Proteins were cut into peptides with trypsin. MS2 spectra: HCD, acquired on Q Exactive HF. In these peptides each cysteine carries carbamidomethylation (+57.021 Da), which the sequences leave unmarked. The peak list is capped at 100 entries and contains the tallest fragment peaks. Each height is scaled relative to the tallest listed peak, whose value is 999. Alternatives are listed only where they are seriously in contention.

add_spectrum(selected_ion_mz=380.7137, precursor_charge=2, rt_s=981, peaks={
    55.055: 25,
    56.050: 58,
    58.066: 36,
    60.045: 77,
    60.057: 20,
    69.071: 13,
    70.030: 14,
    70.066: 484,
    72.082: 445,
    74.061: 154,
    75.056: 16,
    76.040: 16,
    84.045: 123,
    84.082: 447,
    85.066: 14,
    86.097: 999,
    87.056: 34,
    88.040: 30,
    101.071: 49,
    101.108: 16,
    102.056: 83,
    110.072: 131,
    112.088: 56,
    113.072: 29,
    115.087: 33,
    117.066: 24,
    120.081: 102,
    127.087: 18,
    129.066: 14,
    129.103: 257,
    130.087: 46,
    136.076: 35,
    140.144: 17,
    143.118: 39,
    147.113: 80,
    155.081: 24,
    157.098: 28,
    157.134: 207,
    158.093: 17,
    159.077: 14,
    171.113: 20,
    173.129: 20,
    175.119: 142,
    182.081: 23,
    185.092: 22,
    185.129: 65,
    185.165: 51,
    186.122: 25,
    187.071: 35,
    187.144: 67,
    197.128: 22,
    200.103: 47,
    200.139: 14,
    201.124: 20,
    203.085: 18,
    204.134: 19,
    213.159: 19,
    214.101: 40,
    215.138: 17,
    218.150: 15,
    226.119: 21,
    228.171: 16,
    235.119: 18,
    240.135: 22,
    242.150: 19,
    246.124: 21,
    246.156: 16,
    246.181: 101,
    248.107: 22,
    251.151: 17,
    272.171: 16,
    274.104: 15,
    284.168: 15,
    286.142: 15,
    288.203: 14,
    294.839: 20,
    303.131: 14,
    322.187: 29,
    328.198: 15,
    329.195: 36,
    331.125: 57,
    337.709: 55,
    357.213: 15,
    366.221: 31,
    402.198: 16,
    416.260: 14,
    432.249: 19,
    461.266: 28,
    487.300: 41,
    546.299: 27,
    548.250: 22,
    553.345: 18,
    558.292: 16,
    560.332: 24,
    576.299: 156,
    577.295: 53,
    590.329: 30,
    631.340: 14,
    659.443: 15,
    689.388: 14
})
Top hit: ALGSGEVK
How sure: 0.98
Explained intensity: 53%; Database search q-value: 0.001; Precursor neutral mass: 759.413 Da
Annotation: 147.113 (y1), 246.181 (y2), 432.249 (y4), 576.299 (y6), 689.388 (y7), 185.129 (b2), 242.150 (b3), 129.103 (y1-H2O), 130.087 (y1-NH3), 228.171 (y2-H2O), 357.213 (y3-H2O), 558.292 (y6-H2O), 157.134 (a2), 274.104 (SGE internal), 286.142 (GEV internal), 331.125 (GSGE internal), 60.045 (immonium S), 72.082 (immonium V), 84.045 (immonium E-H2O), 84.082 (immonium K-NH3), 86.097 (immonium L/I), 101.108 (immonium K), 102.056 (immonium E)